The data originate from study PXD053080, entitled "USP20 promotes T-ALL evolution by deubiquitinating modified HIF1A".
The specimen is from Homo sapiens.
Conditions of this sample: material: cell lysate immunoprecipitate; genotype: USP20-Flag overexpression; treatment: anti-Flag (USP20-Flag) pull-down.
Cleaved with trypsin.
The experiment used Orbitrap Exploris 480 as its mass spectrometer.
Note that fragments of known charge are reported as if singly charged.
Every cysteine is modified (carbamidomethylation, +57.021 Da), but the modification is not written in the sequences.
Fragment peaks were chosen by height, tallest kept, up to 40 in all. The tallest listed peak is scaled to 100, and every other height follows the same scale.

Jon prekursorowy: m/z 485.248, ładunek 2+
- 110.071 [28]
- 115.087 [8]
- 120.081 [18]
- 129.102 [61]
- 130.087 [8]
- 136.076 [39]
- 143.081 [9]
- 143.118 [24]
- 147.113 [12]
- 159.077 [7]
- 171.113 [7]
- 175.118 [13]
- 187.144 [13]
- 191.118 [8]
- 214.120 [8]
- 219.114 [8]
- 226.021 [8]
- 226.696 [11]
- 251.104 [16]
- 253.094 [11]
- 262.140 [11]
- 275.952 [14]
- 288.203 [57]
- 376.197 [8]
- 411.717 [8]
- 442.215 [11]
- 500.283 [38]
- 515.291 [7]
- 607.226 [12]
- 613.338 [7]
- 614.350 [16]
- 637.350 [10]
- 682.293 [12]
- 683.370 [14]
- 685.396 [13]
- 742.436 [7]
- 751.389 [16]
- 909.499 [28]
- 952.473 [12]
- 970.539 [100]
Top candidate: FANHPDLR
Posterior probability: 99%
Alternative assignments: none
PTMs: none
Formula: C43H64N14O12
Calculated monoisotopic mass: 968.4828 Da
Matched intensity: 31%
Bonds covered: 6 of 7
Protein match: NADH dehydrogenase [ubiquinone] iron-sulfur protein 3, mitochondrial (NDUFS3, O75489)
Residues the ladder does not order: P5-D6
Explained peaks: y1 (175.118), y2 (288.203), y4 (500.283), y5 (637.350), y6 (751.389), y6 2+ (376.197), y7 2+ (411.717), b2 (219.114), b6 (682.293), a2 (191.118), imm(H) (110.071), imm(F) (120.081)